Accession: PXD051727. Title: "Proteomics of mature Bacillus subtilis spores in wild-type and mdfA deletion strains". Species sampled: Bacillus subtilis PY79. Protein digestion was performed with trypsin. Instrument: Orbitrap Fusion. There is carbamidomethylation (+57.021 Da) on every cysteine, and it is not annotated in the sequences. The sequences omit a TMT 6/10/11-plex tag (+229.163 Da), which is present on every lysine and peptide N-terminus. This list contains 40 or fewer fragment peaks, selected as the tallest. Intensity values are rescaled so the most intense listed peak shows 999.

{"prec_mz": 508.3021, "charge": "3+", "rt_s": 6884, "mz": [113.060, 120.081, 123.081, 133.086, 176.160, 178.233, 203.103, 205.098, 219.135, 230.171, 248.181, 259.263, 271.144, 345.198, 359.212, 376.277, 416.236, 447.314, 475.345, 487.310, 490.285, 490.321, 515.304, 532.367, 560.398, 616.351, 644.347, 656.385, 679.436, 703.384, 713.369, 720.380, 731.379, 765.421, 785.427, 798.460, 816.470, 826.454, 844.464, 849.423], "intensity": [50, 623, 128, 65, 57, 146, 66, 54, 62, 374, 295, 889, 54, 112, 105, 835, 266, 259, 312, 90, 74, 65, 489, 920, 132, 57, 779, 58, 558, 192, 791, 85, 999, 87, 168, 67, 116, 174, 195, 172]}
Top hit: DAVESIFGVK
Est. probability: 99%
Not ruled out: none close
Modified residues: only the fixed ones
Calculated monoisotopic mass: 1521.8808 Da
Share of listed intensity explained: 72%
Order not shown by the fragments: none
Annotation: 120.081 -> immonium F | 205.098 -> internal FG | 230.171 -> whole tag | 345.198 -> b1 | 376.277 -> y1 | 416.236 -> b2 | 475.345 -> y2 | 487.310 -> a3 | 515.304 -> b3 | 532.367 -> y3 | 616.351 -> a4 | 644.347 -> b4 | 679.436 -> y4 | 703.384 -> a5 | 713.369 -> b5-H2O | 731.379 -> b5 | 816.470 -> a6 | 826.454 -> b6-H2O | 844.464 -> b6